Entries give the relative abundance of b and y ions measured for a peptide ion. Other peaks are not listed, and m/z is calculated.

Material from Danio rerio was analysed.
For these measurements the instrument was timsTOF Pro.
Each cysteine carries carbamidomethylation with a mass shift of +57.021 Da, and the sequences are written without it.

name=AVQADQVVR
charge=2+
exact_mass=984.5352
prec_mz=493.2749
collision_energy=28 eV
"m/z","Relative intensity","Annotation"
"274.187","6723","y2"
"299.171","3935","b3"
"370.208","8031","b4"
"373.256","9506","y3"
"485.235","1968","b5"
"501.314","7704","y4"
"616.341","9179","y5"
"687.378","9999","y6"
"811.431","5903","b8"
"815.437","8852","y7"
"914.505","7377","y8"
END

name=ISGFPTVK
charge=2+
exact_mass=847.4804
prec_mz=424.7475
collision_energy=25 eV
"m/z","Relative intensity","Annotation"
"246.181","1852","y2"
"258.145","2314","b3"
"347.229","3332","y3"
"405.213","4167","b4"
"444.282","7963","y4"
"502.266","5834","b5"
"591.350","2778","y5"
"603.314","2130","b6"
"648.372","7778","y6"
"702.382","1666","b7"
"735.404","9999","y7"
END

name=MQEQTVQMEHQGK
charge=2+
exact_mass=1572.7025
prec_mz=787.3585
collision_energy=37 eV
"m/z","Relative intensity","Annotation"
"260.106","1267","b2"
"332.193","5776","y3"
"389.149","9154","b3"
"469.252","9296","y4"
"517.208","7465","b4"
"598.294","5068","y5"
"618.255","1831","b5"
"717.324","3803","b6"
"729.335","9999","y6"
"845.382","2956","b7"
"857.393","6899","y7"
"956.462","6479","y8"
"976.423","3520","b8"
"1057.510","4929","y9"
"1105.465","1409","b9"
"1185.568","1409","y10"
"1242.524","1971","b10"
"1314.611","3662","y11"
END

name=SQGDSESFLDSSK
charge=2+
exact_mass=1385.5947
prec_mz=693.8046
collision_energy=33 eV
"m/z","Relative intensity","Annotation"
"216.098","3230","b2"
"273.119","1925","b3"
"321.177","4968","y3"
"388.146","2361","b4"
"436.204","9999","y4"
"475.178","745","b5"
"549.288","6025","y5"
"604.221","2484","b6"
"691.253","683","b7"
"696.356","3850","y6"
"783.388","4782","y7"
"838.321","683","b8"
"912.431","3974","y8"
"999.463","4162","y9"
"1066.432","1925","b10"
"1114.490","1242","y10"
"1171.511","7826","y11"
END

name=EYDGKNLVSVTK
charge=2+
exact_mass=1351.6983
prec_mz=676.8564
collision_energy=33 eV
"m/z","Relative intensity","Annotation"
"248.160","2467","y2"
"293.113","3466","b2"
"347.229","2666","y3"
"408.140","3132","b3"
"434.261","9999","y4"
"465.162","3332","b4"
"533.329","8998","y5"
"593.257","3200","b5"
"646.413","6201","y6"
"707.299","2734","b6"
"760.456","4799","y7"
"820.384","800","b7"
"888.551","1533","y8"
"919.452","600","b8"
"945.573","4665","y9"
"1006.484","3266","b9"
"1060.600","1267","y10"
"1105.552","600","b10"
"1206.600","5000","b11"
END

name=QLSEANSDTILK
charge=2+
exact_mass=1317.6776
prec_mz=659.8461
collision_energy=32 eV
"m/z","Relative intensity","Annotation"
"329.182","2062","b3"
"458.225","2474","b4"
"474.329","2885","y4"
"589.356","4433","y5"
"643.305","9999","b6"
"676.388","3813","y6"
"730.337","1134","b7"
"790.430","4021","y7"
"861.468","1134","y8"
"990.510","5053","y9"
"1059.495","6186","b10"
"1077.542","1134","y10"
END

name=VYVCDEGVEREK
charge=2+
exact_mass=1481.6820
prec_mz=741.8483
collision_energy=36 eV
"m/z","Relative intensity","Annotation"
"263.139","4509","b2"
"276.155","3857","y2"
"362.207","9999","b3"
"432.257","1634","y3"
"522.238","1177","b4"
"561.299","5229","y4"
"637.265","2680","b5"
"660.367","1765","y5"
"717.389","7060","y6"
"766.308","588","b6"
"823.329","719","b7"
"846.432","6078","y7"
"961.458","2876","y8"
"1051.440","1960","b9"
"1121.489","6601","y9"
"1220.558","1830","y10"
END

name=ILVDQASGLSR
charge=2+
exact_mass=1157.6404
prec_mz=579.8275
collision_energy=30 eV
"m/z","Relative intensity","Annotation"
"227.175","4570","b2"
"262.151","1238","y2"
"326.244","5048","b3"
"375.235","3047","y3"
"432.257","4475","y4"
"441.271","5048","b4"
"519.289","3523","y5"
"569.329","9999","b5"
"590.326","4094","y6"
"640.366","1999","b6"
"718.384","1714","y7"
"727.398","2190","b7"
"833.411","1142","y8"
"932.480","3618","y9"
"1045.564","857","y10"
END

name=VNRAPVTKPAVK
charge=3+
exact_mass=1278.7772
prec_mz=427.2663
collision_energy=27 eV
"m/z","Relative intensity","Annotation"
"221.132","4472","b4(2+)"
"246.181","4797","y2"
"269.658","1950","b5(2+)"
"317.218","732","y3"
"370.220","5932","b3"
"414.271","9999","y4"
"420.271","2683","y8(2+)"
"441.257","2927","b4"
"482.290","3659","b9(2+)"
"517.809","3740","b10(2+)"
"533.840","3008","y10(2+)"
"538.310","6503","b5"
"542.366","3332","y5"
"590.862","1870","y11(2+)"
"637.378","3659","b6"
"643.414","4553","y6"
"738.426","5366","b7"
"742.482","975","y7"
"839.535","3088","y8"
"866.521","3820","b8"
END

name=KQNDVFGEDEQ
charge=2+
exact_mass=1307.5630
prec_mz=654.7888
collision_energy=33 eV
"m/z","Relative intensity","Annotation"
"257.161","1267","b2"
"276.119","1091","y2"
"371.204","1444","b3"
"391.146","2922","y3"
"486.231","1936","b4"
"520.189","915","y4"
"577.210","915","y5"
"585.299","9999","b5"
"724.278","1514","y6"
"732.367","3628","b6"
"789.389","1514","b7"
"823.347","810","y7"
"918.432","2218","b8"
"938.374","1091","y8"
"1033.458","810","b9"
"1162.501","1691","b10"
END

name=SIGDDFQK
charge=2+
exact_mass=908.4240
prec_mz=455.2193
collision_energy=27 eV
"m/z","Relative intensity","Annotation"
"258.145","2798","b3"
"275.171","2176","y2"
"422.240","3523","y3"
"537.267","2020","y4"
"635.267","2435","b6"
"652.294","1191","y5"
"709.315","9999","y6"
"822.399","466","y7"
END